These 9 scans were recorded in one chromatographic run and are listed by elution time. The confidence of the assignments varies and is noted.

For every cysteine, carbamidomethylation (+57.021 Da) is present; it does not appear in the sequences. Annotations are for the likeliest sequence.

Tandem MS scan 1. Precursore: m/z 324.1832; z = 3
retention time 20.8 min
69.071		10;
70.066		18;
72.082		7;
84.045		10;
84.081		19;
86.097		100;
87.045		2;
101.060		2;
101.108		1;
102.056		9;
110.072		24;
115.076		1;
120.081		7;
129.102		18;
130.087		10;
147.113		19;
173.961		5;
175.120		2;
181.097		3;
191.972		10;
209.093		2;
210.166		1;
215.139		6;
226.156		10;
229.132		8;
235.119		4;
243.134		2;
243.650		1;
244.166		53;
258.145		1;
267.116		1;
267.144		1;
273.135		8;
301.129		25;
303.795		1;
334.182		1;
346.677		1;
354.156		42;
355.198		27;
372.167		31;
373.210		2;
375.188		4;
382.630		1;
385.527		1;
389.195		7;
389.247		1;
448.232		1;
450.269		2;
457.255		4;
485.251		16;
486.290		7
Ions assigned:
ion	m/z
y1+ +K	147.11
y2+ +P	244.17
y3+ +E	373.21
y4+ +L	486.29
y4++	243.65
b2+ +HY	301.13
b3+ +A	372.17
b4+ +I	485.25
y1-H2O+	129.10
y1-NH3+	130.09
y2-H2O+	226.16
y3-H2O+	355.20
b3-H2O+	354.16
a2+	273.14
a4+	457.26
int LE-CO	215.14
int LE	243.13
Imm-P	70.07
Imm-E-H2O	84.05
Imm-K-NH3	84.08
Imm-L/I	86.10
Imm-K	101.11
Imm-E	102.06
Imm-H	110.07
Leading candidate: HYAILEPK - 0.50; or HYALLEPK - 0.50
These differ only by I and L, which have the same mass.

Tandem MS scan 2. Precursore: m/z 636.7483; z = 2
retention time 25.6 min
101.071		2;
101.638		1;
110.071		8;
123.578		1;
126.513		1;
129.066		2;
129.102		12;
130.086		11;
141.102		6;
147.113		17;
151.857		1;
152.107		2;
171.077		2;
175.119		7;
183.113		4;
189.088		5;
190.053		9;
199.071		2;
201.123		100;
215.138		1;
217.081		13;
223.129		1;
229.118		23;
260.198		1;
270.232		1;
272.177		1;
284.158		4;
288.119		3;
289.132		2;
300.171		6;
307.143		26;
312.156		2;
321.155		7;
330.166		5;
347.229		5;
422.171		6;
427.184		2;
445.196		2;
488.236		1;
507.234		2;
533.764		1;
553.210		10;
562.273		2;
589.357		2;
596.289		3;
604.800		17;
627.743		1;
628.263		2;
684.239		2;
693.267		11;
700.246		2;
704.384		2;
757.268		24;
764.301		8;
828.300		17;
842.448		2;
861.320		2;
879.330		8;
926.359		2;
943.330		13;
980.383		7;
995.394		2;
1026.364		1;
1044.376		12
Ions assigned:
ion	m/z
y1+ +K	147.11
y2+ +C	307.14
y3+ +D	422.17
y4+ +M	553.21
y5+ +M(+15.99)	700.25
y6+ +G	757.27
y7+ +A	828.30
y8+ +D	943.33
y9+ +T	1044.38
b2+ +DL	229.12
b3+ +T	330.17
b4+ +D	445.20
y1-H2O+	129.10
y1-NH3+	130.09
y2-H2O+	289.13
y6-CH4SO+	693.27
y7-CH4SO+	764.30
y8-CH4SO+	879.33
y9-CH4SO+	980.38
y9-H2O+	1026.36
b3-H2O+	312.16
b4-H2O+	427.18
a2+	201.12
prec-H2O++	627.74
int AG-CO	101.07
int AG	129.07
int TD-CO	189.09
int TD-H2O	199.07
int LT	215.14
int TD	217.08
int TDA	288.12
Leading candidate: DLTDAGM(+15.99)MDCK - 0.95
Calculated monoisotopic mass: 1271.4832 Da
From protein: Elongation factor Ts (tsf, P55975)
Protein's organism: Helicobacter pylori

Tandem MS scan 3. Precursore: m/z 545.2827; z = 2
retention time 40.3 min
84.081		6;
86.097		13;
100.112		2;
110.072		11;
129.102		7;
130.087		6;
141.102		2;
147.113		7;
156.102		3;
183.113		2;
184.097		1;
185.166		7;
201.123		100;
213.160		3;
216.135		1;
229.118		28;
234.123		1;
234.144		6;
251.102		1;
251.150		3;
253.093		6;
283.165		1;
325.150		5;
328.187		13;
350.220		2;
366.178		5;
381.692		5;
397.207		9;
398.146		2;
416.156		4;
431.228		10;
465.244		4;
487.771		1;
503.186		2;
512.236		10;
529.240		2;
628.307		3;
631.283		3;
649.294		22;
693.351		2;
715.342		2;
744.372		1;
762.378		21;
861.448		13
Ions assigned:
ion	m/z
y1+ +K	147.11
y2+ +S	234.14
y3+ +Y	397.21
y4+ +D	512.24
y5+ +H	649.29
y5++	325.15
y6+ +L	762.38
y6++	381.69
y7+ +V	861.45
y7++	431.23
y8++ +I	487.77
b2+ +DI	229.12
b3+ +V	328.19
b6+ +LHD	693.35
y1-H2O+	129.10
y1-NH3+	130.09
y2-H2O+	216.14
y5-H2O+	631.28
y6-H2O+	744.37
a2+	201.12
int IV-CO	185.17
int IV	213.16
int YS	251.10
int LH	251.15
int HD	253.09
int VLH	350.22
int LHD	366.18
int HDY	416.16
int VLHD	465.24
int HDYS	503.19
int LHDY	529.24
Imm-K-NH3	84.08
Imm-L/I	86.10
Imm-H	110.07
Leading candidate: DIVLHDYSK - 0.99
Calculated monoisotopic mass: 1088.5502 Da

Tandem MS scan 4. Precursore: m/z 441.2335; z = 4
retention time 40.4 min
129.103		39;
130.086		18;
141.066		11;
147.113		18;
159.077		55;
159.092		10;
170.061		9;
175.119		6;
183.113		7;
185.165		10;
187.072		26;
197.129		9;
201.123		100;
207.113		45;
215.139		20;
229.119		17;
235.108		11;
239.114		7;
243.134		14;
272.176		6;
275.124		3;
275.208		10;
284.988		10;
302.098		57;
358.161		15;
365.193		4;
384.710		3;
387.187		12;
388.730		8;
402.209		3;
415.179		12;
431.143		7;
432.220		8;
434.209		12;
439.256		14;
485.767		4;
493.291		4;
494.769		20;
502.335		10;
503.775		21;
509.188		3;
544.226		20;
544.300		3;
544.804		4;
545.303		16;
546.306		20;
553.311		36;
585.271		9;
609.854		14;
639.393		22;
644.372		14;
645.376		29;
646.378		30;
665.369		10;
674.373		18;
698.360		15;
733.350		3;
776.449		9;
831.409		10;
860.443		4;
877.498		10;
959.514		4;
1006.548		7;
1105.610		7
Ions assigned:
ion	m/z
y1+ +K	147.11
y2+ +K	275.21
y4+ +NL	502.34
y5+ +H	639.39
y6+ +H	776.45
y6++	388.73
y7+ +T	877.50
y7++	439.26
y8+ +E	1006.55
y8++	503.78
y9+ +V	1105.61
y9++	553.31
y10++ +I	609.85
y11++ +E	674.37
b2+ +DA	187.07
b3+ +D	302.10
b4+ +I	415.18
b5+ +E	544.23
y1-H2O+	129.10
y1-NH3+	130.09
y8-H2O++	494.77
y9-H2O++	544.30
y11-H2O++	665.37
a2+	159.08
a4+	387.19
int DI-CO	201.12
int IE-CO	215.14
int DI	229.12
int TH	239.11
int IE	243.13
int HH	275.12
int DIE	358.16
int HNL	365.19
int HNLK	493.29
y9-H2O++ M+1	544.80
Leading candidate: DADIEIVETHHNLKK - 0.99
Calculated monoisotopic mass: 1760.9057 Da
From protein: 4-hydroxy-tetrahydrodipicolinate reductase (dapB, Q9ZLW6)
Protein's organism: Helicobacter pylori

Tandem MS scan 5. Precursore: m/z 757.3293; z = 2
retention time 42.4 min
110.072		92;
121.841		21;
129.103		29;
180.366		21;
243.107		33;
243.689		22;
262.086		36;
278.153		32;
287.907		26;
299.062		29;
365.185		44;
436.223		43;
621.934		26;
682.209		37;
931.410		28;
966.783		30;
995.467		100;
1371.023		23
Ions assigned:
ion	m/z
y2+ +MK	278.15
y3+ +S	365.19
y4+ +A	436.22
y9+	995.47
b3+ +GAN	243.11
y1-H2O+	129.10
Leading candidate: GANM(+15.99)ESEETIASMK - 0.90
Calculated monoisotopic mass: 1512.6436 Da

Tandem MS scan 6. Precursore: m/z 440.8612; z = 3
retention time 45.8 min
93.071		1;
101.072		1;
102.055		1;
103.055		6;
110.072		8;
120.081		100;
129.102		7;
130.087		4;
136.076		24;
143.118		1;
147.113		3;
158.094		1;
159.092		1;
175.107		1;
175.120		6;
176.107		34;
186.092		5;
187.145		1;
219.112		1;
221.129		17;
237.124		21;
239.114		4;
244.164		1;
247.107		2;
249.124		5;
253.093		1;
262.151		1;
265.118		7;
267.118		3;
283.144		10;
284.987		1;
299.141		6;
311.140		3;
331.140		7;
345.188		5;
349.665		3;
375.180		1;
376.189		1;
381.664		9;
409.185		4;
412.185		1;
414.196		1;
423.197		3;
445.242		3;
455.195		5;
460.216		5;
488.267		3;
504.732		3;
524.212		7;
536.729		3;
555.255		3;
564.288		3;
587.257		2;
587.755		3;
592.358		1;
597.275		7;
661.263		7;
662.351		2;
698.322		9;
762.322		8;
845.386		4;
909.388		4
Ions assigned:
ion	m/z
y1+ +R	175.12
y2+ +S	262.15
y3+ +M(+15.99)	409.19
y4+ +D	524.21
y5+ +H	661.26
y5++	331.14
y6+ +T	762.32
y6++	381.66
y7+ +F	909.39
y7++	455.20
y8++ +Y	536.73
y9++ +T	587.26
b2+ +FT	249.12
b3+ +Y	412.19
y1-NH3+	158.09
y3-CH4SO+	345.19
y4-CH4SO+	460.22
y5-CH4SO+	597.28
y5-CH4SO++	299.14
y6-CH4SO+	698.32
y6-CH4SO++	349.67
y7-CH4SO+	845.39
y7-CH4SO++	423.20
y8-CH4SO++	504.73
y9-CH4SO++	555.26
a2+	221.13
int TY-CO	237.12
int TH	239.11
int TY-H2O	247.11
int HD	253.09
int TY	265.12
int YF-CO	283.14
int YF	311.14
Imm-H	110.07
Imm-F	120.08
Imm-Y	136.08
y9++ M+1	587.76
Leading candidate: FTYFTHDM(+15.99)SR - 0.99
Calculated monoisotopic mass: 1319.5605 Da

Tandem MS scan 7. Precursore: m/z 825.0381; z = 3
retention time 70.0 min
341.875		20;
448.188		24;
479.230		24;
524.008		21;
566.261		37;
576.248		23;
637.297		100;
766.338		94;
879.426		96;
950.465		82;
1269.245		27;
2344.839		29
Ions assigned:
ion	m/z
y4+	479.23
y5+ +S	566.26
y6+ +A	637.30
y7+ +E	766.34
y8+ +L	879.43
y9+ +A	950.47
b4+	448.19
b5+ +Q	576.25
Leading candidate: M(+15.99)TQAQM(+15.99)TQLSNQEALEASTCAK - 0.90
Calculated monoisotopic mass: 2472.0931 Da
From protein: Outer membrane beta-barrel protein HofF (hofF, A0ABD7CCT8)
Protein's organism: Helicobacter pylori

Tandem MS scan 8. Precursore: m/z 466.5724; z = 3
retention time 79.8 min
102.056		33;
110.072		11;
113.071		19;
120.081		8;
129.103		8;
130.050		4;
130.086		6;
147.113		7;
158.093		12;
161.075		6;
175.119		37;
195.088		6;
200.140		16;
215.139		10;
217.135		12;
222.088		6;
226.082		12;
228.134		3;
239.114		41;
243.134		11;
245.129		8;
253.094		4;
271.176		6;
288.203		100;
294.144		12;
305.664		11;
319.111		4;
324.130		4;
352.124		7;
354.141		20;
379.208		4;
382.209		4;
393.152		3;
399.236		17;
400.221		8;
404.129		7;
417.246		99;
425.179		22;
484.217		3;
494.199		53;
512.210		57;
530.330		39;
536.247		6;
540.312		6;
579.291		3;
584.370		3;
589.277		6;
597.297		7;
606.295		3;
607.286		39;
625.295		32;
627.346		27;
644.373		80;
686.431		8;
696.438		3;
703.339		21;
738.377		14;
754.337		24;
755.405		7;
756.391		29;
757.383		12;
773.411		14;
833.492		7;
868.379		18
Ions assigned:
ion	m/z
y1+ +R	175.12
y2+ +I	288.20
y3+ +E	417.25
y4+ +I	530.33
y5+ +N	644.37
y6+ +E	773.41
b2+ +TH	239.11
b3+ +D	354.14
b4+ +A	425.18
b5+ +S	512.21
b6+ +L	625.30
b7+ +E	754.34
b8+ +N	868.38
y1-NH3+	158.09
y2-NH3+	271.18
y3-H2O+	399.24
y3-NH3+	400.22
y5-NH3+	627.35
y6-H2O+	755.41
y6-NH3+	756.39
b5-H2O+	494.20
b6-H2O+	607.29
a5+	484.22
a6+	597.30
int NI-CO	200.14
int LE-CO	215.14
int NI	228.13
int LE	243.13
int HD	253.09
int HDA	324.13
Imm-E	102.06
Imm-H	110.07
Leading candidate: THDASLENIEIR - 0.99
Calculated monoisotopic mass: 1396.6947 Da

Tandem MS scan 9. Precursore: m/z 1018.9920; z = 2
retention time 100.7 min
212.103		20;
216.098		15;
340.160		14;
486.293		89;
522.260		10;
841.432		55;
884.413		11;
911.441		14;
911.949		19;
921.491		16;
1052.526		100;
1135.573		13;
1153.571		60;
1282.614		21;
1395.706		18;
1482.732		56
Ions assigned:
ion	m/z
y4+	486.29
y7+ +PEE	841.43
y9+ +PN	1052.53
y10+ +T	1153.57
y11+ +E	1282.61
y12+ +L	1395.71
y13+ +S	1482.73
y17++	911.44
b2+ +TN	216.10
b9+	884.41
y10-H2O+	1135.57
int NP	212.10
int PNGA	340.16
y17++ M+1	911.95
Leading candidate: TNPNGASLETPNPEEPLEK - 0.90
Calculated monoisotopic mass: 2035.9698 Da

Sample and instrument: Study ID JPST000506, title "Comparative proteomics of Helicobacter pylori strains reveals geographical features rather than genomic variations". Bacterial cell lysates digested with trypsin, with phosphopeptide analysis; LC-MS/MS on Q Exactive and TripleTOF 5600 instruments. Recorded for this sample: organism: Helicobacter pylori. Peptides were produced with trypsin as the protease.